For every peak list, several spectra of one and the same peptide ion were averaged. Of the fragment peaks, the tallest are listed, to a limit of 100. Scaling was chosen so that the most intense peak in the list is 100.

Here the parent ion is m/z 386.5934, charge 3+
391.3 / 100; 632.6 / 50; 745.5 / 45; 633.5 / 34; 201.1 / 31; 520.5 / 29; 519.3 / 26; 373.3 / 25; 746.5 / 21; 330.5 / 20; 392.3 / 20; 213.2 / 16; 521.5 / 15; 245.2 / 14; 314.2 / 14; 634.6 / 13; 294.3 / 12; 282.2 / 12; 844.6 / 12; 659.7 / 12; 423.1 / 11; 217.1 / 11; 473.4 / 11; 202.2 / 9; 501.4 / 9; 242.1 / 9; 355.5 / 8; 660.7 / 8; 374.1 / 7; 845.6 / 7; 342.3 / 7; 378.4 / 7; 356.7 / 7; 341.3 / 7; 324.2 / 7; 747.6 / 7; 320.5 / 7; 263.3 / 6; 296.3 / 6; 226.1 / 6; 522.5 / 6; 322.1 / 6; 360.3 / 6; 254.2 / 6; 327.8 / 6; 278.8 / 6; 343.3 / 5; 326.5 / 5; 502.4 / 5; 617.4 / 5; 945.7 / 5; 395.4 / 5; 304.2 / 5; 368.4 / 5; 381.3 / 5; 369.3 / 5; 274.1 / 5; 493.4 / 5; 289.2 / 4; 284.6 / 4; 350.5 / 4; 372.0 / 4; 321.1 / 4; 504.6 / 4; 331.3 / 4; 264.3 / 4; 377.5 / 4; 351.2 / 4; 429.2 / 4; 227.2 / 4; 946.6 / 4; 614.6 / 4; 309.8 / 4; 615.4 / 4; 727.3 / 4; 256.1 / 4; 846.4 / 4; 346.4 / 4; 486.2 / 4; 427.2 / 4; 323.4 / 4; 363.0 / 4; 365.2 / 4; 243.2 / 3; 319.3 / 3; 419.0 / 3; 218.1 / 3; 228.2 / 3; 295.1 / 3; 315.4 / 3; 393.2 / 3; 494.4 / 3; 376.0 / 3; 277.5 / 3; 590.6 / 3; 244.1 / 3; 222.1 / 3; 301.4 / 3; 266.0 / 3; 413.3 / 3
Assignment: LVTVIIKPFK
Certainty: 99%
Alternative assignments: none
Mods: none; Calculated mass: 1156.7584 Da; Intensity explained: 45%; Cleavages seen: 7 of 9; Protein match: Nitrogen regulatory protein GlnK (glnK, P0AC55); Protein positions: 3-12; Taxon: Escherichia coli; Order not shown by the fragments: L1-V2, F9-K10
Fragment annotation: b2 213.2, y7^3 282.2, y2 294.3, b3-H2O 296.3, b3 314.2, y6^2 or y3-H2O 373.3, y3 391.3, y3 M+1 392.3, b4-H2O 395.4, b4 413.3, y7^2 423.1, y8^2 473.4, y4-H2O 501.4, y4 519.3, y5 632.6, y6 745.5, y6 M+1 746.5, y7 844.6, y7 M+1 845.6, y8 945.7, y8 M+1 946.6

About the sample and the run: Source species: Escherichia coli. Dissociation method: HCD. Fragment masses are of low resolution, good to about 0.5 m/z.